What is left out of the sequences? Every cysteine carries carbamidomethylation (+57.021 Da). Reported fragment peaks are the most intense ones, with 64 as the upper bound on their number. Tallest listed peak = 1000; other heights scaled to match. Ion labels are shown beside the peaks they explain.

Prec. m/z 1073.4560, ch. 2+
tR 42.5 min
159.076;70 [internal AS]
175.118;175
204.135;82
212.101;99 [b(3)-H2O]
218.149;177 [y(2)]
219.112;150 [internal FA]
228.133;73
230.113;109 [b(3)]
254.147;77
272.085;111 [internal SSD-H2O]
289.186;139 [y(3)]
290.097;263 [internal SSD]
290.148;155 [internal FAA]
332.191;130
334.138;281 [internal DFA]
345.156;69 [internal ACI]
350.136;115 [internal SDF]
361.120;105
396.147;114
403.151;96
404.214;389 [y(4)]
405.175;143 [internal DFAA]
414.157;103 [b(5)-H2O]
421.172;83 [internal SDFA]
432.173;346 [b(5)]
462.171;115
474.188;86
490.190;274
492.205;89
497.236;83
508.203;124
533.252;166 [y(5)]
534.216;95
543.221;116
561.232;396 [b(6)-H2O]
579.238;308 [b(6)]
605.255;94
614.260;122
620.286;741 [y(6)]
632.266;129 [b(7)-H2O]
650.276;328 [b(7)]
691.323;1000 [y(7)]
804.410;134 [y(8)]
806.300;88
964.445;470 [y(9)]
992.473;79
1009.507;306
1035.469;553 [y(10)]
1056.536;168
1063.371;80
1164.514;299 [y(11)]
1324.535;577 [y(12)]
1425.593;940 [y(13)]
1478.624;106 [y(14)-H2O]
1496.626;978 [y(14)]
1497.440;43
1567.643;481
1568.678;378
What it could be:
#1 AASSDFAATCEACIASEDAAK: 0.99
Modifications: only the fixed ones
Calculated monoisotopic mass: 2144.8990 Da
Precursor mass error: -0.7 ppm
Bonds covered: 16 of 20
From protein: Eukaryotic translation initiation factor 3 subunit M (PTTT1_LOCUS25310, A0A8J9S7X9)
Protein positions: 26-46
Organism: Phaeodactylum tricornutum
Observed mass: 2144.897 Da
Order not shown by the fragments: A1-S3, S4-D5, A20-K21

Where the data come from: Material from Phaeodactylum tricornutum was analysed. Experimental condition: material: cells. Proteolytic enzyme: trypsin. Run on Q Exactive Plus.